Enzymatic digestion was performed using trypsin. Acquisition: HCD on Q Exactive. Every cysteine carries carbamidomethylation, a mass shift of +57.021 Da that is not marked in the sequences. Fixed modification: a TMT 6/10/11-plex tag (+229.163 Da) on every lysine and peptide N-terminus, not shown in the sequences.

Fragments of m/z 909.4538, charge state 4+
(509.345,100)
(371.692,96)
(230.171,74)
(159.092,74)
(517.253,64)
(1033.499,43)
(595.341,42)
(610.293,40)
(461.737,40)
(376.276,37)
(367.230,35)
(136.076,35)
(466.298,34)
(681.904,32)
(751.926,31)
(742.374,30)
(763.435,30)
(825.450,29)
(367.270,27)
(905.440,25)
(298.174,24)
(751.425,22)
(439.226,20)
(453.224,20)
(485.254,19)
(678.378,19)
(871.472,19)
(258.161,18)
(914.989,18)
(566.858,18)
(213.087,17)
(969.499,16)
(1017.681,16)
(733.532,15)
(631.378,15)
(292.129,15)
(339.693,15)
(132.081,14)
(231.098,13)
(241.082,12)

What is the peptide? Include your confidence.
HVEM[Oxidation]YQWVETEESSEYTEDGQVKK (prob. 99%)

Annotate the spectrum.
y5^2 at 509.345, b4^2 at 371.692, intact tag at 230.171, imm. W at 159.092, b6^2 at 517.253, b6 at 1033.499, b3 at 595.341, b7^2 at 610.293, y1 at 376.276, b1 at 367.230, imm. Y at 136.076, b2 at 466.298, y8^2 at 681.904, b4 at 742.374, y9^2 at 763.435, y2^2 at 367.270, b5 at 905.440, b3^2 at 298.174, b5^2 at 453.224, b4-CH4SO at 678.378, y11^2 at 871.472, y12^2 at 914.989, y6^2 at 566.858, ET-H2O internal at 213.087, b6-CH4SO at 969.499, y5 at 1017.681, y2 at 733.532, y7^2 at 631.378, YQ internal at 292.129, ET internal at 231.098

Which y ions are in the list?
y1, y2, y5, y6, y7, y8, y9, y11 and y12.

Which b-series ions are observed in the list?
b1, b2, b3, b4, b5, b6 and b7.

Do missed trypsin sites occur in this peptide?
The enzyme failed to cut after K23, giving a count of 1.